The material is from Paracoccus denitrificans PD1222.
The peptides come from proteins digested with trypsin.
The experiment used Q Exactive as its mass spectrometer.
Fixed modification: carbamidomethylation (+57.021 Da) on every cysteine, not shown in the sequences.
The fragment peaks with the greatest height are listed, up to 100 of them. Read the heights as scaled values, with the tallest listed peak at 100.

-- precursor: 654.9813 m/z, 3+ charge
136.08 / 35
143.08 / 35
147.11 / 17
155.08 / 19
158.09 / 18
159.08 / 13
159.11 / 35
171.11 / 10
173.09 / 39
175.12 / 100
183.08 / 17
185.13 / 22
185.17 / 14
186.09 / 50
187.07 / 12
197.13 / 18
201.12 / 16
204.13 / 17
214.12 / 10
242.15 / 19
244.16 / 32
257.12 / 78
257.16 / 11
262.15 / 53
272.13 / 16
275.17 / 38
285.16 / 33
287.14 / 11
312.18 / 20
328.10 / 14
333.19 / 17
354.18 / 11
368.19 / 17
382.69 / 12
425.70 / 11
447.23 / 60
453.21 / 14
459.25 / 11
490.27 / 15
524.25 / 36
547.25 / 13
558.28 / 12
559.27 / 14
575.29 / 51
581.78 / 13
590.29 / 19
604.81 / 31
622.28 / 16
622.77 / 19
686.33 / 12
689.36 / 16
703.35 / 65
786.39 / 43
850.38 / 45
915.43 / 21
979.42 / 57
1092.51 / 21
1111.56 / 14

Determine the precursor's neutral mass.
1961.922 Da [(m/z − 1.00728) × 3].

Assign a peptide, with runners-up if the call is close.
AANAGGVATSALEM(+15.99)QQNASR - 99%

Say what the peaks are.
143.08  b2
155.08  AT-H2O internal
158.09  y1-NH3
159.08  SA internal
171.11  VA internal
173.09  AT internal
175.12  y1
185.13  AL internal
186.09  AN internal
214.12  GGV internal
257.12  b3
262.15  y2
285.16  AGGV internal
333.19  y3
425.70  y7++
447.23  y4
524.25  b7-NH3
575.29  y5
686.33  y6-NH3
703.35  y6
786.39  y7-CH4SO
850.38  y7
915.43  y8-CH4SO
979.42  y8
1092.51  y9

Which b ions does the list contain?
b2 and b3.

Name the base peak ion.
m/z 175.12 corresponds to y1, i.e. the last residue (R), charge 1+.

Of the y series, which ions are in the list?
y1, y2, y3, y4, y5, y6, y7, y8 and y9.